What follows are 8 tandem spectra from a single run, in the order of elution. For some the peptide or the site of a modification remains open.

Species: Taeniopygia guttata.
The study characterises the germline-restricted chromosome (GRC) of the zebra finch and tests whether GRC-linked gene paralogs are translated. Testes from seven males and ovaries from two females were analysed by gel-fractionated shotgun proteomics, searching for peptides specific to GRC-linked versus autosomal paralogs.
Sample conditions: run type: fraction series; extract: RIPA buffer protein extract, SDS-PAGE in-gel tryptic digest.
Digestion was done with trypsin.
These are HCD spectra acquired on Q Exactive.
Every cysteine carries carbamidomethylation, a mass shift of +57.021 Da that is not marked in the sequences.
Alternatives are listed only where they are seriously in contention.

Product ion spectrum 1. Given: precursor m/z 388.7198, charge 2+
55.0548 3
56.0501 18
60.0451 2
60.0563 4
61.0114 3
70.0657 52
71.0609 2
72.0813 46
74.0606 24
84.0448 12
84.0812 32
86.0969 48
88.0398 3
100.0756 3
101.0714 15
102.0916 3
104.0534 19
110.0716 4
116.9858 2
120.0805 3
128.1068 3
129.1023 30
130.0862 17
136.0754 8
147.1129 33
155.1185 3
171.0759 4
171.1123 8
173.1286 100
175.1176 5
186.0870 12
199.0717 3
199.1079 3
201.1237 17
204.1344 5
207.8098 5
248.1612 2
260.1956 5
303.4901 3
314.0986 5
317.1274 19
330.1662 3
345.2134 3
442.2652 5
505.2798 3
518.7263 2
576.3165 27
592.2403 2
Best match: unidentified

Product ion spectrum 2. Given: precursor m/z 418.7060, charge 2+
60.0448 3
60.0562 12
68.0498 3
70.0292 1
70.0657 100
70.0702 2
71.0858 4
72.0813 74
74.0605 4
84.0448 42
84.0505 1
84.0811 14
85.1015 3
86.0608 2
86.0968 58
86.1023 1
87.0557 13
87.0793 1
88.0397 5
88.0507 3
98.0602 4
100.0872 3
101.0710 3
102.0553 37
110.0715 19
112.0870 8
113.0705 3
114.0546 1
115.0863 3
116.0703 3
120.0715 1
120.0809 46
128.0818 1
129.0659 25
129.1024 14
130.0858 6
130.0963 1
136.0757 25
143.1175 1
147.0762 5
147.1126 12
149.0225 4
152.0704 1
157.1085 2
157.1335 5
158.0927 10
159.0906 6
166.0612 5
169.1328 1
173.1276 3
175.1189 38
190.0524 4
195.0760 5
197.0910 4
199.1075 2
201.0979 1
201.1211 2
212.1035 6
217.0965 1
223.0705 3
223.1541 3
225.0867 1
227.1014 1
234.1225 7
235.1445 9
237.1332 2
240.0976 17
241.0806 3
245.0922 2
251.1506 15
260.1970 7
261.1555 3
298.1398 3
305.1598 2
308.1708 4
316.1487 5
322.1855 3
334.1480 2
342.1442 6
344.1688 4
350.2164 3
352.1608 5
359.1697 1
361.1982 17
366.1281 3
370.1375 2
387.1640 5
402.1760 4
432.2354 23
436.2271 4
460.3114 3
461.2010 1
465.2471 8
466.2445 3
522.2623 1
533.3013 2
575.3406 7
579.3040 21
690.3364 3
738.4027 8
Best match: not identified

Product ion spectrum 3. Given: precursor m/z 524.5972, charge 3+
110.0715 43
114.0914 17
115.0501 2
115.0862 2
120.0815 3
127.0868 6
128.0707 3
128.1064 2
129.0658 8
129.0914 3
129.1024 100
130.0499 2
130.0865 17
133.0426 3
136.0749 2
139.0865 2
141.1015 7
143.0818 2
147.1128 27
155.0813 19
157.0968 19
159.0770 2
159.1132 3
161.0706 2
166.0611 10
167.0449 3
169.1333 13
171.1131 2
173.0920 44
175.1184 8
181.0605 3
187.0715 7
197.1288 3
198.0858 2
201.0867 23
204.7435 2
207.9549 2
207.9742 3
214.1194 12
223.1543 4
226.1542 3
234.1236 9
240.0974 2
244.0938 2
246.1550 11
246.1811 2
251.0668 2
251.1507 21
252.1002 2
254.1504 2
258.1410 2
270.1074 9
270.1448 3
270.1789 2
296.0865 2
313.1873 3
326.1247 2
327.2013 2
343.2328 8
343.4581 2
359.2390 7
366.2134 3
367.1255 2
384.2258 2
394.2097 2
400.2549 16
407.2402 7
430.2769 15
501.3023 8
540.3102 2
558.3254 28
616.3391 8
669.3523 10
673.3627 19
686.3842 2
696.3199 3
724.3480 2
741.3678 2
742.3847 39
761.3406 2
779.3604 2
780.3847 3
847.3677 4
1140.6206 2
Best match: not identified

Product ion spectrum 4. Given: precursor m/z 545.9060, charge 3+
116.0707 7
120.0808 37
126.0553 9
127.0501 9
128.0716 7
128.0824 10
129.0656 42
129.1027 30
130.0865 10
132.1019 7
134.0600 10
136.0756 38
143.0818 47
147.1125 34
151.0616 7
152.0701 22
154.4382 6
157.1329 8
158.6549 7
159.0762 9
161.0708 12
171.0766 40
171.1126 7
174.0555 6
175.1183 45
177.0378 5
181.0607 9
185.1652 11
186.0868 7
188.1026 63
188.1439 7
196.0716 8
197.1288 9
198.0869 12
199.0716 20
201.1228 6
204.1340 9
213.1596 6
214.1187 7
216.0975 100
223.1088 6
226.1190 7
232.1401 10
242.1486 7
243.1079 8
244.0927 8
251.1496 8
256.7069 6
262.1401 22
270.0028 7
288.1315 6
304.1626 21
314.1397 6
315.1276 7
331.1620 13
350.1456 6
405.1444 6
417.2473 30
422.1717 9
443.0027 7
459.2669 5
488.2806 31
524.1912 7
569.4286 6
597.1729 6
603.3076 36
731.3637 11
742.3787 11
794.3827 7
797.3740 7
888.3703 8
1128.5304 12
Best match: no confident match

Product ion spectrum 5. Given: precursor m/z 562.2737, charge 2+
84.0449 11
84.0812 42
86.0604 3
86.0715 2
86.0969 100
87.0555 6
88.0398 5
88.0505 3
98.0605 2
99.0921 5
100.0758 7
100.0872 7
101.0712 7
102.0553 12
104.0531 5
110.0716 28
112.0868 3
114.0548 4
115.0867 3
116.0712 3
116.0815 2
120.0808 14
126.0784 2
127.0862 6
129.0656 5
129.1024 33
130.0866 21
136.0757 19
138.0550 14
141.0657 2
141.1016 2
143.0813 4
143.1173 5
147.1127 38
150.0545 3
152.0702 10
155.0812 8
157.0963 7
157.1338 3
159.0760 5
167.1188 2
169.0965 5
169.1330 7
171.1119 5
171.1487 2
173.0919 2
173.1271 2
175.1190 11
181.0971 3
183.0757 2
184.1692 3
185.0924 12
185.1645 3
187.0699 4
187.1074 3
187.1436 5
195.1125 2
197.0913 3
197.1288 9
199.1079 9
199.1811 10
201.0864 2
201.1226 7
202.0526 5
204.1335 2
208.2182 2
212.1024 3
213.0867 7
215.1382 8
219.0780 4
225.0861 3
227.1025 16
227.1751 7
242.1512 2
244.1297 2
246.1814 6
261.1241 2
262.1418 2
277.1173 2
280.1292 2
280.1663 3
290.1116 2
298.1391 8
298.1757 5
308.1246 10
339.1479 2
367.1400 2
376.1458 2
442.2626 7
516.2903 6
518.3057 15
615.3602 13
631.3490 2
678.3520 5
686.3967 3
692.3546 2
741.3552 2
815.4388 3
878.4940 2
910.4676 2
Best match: no peptide assigned

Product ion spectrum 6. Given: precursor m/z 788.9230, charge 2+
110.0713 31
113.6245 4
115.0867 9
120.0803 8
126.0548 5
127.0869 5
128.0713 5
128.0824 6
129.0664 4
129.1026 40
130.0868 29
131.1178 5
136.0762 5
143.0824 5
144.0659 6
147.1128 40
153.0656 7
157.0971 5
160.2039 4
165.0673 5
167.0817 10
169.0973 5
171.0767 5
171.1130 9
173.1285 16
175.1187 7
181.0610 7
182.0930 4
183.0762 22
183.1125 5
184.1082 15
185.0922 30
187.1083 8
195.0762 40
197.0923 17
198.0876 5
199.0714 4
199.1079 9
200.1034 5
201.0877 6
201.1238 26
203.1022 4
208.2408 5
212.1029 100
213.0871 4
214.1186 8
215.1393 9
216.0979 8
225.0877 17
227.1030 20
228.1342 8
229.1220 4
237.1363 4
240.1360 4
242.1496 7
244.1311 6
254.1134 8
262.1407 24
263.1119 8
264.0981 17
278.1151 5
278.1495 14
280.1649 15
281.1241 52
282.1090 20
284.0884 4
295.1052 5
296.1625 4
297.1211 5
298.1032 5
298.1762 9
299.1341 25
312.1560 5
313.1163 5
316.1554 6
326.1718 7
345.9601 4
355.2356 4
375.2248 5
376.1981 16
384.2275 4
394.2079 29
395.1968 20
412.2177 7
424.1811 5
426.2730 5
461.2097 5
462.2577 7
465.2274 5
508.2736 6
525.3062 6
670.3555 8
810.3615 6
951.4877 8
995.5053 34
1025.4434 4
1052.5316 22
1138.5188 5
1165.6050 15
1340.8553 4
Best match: unidentified

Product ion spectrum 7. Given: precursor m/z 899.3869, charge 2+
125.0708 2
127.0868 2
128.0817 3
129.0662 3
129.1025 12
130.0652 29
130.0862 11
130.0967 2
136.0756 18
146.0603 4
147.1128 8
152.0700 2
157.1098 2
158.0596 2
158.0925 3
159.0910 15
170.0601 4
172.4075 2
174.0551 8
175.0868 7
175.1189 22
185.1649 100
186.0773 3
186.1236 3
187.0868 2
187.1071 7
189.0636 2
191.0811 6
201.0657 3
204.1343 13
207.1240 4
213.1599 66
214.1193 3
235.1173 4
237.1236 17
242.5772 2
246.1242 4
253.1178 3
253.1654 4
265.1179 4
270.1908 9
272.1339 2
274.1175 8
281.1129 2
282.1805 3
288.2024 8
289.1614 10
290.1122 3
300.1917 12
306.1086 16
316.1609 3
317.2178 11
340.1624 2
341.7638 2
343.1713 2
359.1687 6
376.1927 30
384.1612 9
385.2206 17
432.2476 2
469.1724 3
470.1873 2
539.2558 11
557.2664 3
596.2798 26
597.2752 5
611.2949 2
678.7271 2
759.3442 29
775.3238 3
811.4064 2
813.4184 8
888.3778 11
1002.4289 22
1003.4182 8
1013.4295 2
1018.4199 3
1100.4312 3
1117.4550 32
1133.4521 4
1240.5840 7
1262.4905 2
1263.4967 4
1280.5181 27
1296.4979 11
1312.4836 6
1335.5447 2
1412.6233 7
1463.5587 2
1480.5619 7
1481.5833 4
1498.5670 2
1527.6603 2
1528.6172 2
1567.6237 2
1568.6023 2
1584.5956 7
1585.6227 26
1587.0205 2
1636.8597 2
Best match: not identified

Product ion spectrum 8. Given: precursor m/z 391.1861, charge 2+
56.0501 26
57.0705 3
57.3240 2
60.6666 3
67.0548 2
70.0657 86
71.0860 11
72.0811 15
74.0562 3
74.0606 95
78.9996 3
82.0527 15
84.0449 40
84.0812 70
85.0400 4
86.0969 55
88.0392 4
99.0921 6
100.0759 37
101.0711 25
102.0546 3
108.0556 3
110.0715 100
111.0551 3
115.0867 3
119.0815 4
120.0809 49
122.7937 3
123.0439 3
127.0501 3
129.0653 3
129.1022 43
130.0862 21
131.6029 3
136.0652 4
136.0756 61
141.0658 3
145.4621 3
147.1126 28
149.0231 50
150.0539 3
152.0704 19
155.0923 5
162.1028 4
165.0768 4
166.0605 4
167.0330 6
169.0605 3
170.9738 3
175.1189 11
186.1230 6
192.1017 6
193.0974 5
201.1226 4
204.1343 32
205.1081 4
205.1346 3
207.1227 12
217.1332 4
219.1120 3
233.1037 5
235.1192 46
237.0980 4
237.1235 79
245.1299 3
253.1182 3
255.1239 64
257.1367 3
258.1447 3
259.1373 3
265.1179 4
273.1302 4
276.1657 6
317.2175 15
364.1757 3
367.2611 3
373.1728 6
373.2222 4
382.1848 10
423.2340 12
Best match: unidentified